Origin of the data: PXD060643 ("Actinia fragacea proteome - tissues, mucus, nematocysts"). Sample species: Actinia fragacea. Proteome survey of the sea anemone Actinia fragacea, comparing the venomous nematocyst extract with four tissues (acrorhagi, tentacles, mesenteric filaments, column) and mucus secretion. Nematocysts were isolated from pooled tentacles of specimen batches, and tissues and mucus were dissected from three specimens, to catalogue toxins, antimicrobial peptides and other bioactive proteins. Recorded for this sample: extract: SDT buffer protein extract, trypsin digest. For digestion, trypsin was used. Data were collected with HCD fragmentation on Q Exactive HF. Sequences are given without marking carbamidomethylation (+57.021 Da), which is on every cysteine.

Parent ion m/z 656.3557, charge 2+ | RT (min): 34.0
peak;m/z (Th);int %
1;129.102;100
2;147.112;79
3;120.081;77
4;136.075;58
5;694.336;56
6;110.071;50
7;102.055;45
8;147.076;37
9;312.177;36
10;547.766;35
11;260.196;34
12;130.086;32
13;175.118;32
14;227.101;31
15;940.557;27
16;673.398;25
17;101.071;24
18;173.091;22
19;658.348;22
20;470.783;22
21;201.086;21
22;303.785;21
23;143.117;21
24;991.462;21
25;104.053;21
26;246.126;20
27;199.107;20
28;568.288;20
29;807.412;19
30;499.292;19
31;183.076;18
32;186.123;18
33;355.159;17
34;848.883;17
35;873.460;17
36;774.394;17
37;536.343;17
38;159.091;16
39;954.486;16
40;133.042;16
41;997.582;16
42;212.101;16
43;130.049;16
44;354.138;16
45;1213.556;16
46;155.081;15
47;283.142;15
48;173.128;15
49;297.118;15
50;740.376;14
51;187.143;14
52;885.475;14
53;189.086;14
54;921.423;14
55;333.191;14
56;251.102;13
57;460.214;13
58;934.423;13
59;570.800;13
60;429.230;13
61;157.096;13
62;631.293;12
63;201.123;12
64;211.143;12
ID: EANGPGLHYILK [almost certain, 99%]
Chemical formula: C60H94N16O17
Monoisotopic mass: 1310.6983 Da
Error: -1.1 ppm
Intensity explained: 43%
Bonds covered: 7 of 11
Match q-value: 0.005
From protein: Fibronectin type III domain-containing protein-like (LOC116286544, A0A6P8GZP3)
Precursor neutral mass: 1310.697 Da
Cleavage: one end was not made by the enzyme
Order not shown by the fragments: E1-A2, P5-L7, Y9-I10
Annotated peaks:
m/z 147.112: y1
m/z 260.196: y2
m/z 536.343: y4
m/z 673.398: y5
m/z 940.557: y8
m/z 470.783: y8++
m/z 997.582: y9
m/z 499.292: y9++
m/z 201.086: b2
m/z 129.102: y1-H2O
m/z 130.086: y1-NH3
m/z 183.076: b2-H2O
m/z 297.118: b3-H2O
m/z 354.138: b4-H2O
m/z 921.423: b9-H2O
m/z 102.055: a1
m/z 173.091: a2
m/z 212.101: int. GPG
m/z 568.288: int. PGLHY
m/z 110.071: H immonium
m/z 136.075: Y immonium